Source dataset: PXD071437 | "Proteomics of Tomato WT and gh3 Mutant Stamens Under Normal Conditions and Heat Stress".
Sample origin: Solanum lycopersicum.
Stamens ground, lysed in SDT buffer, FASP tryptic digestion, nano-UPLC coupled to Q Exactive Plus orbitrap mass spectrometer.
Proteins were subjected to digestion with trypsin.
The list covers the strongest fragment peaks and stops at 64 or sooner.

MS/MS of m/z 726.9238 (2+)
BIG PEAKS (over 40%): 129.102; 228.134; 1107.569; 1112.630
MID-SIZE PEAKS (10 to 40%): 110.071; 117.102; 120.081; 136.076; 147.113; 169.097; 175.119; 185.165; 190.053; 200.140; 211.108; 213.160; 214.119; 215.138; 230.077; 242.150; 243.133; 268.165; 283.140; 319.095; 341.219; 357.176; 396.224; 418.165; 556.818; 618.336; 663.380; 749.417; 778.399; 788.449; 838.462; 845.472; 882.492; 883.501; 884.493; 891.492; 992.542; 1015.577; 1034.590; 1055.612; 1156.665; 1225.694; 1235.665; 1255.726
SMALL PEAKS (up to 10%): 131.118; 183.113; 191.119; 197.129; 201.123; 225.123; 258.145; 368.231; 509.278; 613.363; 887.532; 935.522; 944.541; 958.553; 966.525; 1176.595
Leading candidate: VQLPGLSQELLQK (0.99)
Molecular formula: C65H113N17O20
Calculated monoisotopic mass: 1451.8348 Da
Error: -1.2 ppm
Share of listed intensity explained: 34%
Backbone bonds with an ion: 6 of 12
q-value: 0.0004
From protein: ATP-dependent zinc metalloprotease FTSH, chloroplastic (A0A3Q7HG48)
Marked peaks: 129.102 -> y1-H2O; 147.113 -> y1; 200.140 -> a2; 211.108 -> b2-NH3; 228.134 -> b2; 258.145 -> y2-NH3; 268.165 -> int(LPG); 341.219 -> b3; 396.224 -> int(QLPG); 556.818 -> y10 2+; 613.363 -> y11 2+; 845.472 -> y7; 958.553 -> y8; 1015.577 -> y9; 1112.630 -> y10
Probable second peptide in the scan: AFKDTIDLFVER/2 at m/z 727.39, with 175.119 -> y1; 663.380 -> y5; 891.492 -> y7; 992.542 -> y8; 1107.569 -> y9; 1235.665 -> y10